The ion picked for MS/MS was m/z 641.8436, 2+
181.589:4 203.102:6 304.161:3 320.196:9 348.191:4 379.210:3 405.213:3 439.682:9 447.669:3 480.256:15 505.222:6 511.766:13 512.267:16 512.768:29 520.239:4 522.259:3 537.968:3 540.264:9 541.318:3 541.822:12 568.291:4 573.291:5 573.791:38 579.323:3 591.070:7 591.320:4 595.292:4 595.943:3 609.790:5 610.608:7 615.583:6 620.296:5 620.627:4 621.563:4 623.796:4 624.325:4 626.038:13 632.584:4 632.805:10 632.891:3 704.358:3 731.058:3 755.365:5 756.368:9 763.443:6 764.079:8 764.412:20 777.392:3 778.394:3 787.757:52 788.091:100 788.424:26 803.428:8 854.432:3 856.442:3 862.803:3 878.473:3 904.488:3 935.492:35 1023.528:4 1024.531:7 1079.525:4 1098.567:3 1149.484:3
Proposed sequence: K[Propionyl]YGDK[Propionyl]VTFGR
Confidence in the match: 0.85
PTMs: propionylation on K1 and propionylation on K5 | Monoisotopic mass: 1281.6717 Da | Precursor mass error: +0.7 ppm | Intensity explained: 16% | Backbone bonds with an ion: 7 of 9 | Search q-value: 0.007 | Residues the ladder does not order: F8-R10
What each peak is:
181.589 4 ?
203.102 6 ?
304.161 3 ?
320.196 9 a2
348.191 4 b2
379.210 3 y3
405.213 3 b3
439.682 9 ?
447.669 3 ?
480.256 15 y4
505.222 6 ?
511.766 13 ?
512.267 16 ?
512.768 29 ?
520.239 4 b4
522.259 3 ?
537.968 3 ?
540.264 9 ?
541.318 3 ?
541.822 12 ?
568.291 4 ?
573.291 5 ?
573.791 38 ?
579.323 3 y5
591.070 7 ?
591.320 4 ?
595.292 4 ?
595.943 3 ?
609.790 5 ?
610.608 7 ?
615.583 6 ?
620.296 5 ?
620.627 4 ?
621.563 4 ?
623.796 4 ?
624.325 4 ?
626.038 13 ?
632.584 4 ?
632.805 10 ?
632.891 3 ?
704.358 3 b5
731.058 3 ?
755.365 5 ?
756.368 9 ?
763.443 6 y6
764.079 8 ?
764.412 20 ?
777.392 3 ?
778.394 3 ?
787.757 52 ?
788.091 100 ?
788.424 26 ?
803.428 8 b6
854.432 3 ?
856.442 3 ?
862.803 3 ?
878.473 3 y7
904.488 3 ?
935.492 35 y8
1023.528 4 ?
1024.531 7 ?
1079.525 4 ?
1098.567 3 y9
1149.484 3 ?

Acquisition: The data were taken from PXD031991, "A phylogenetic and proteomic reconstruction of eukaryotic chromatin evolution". The sample: organism: Acanthamoeba castellanii; extract: acid-extracted histones. The proteins underwent trypsin digestion. The mass spectrometer used was Orbitrap Fusion Lumos, with CID as the fragmentation method.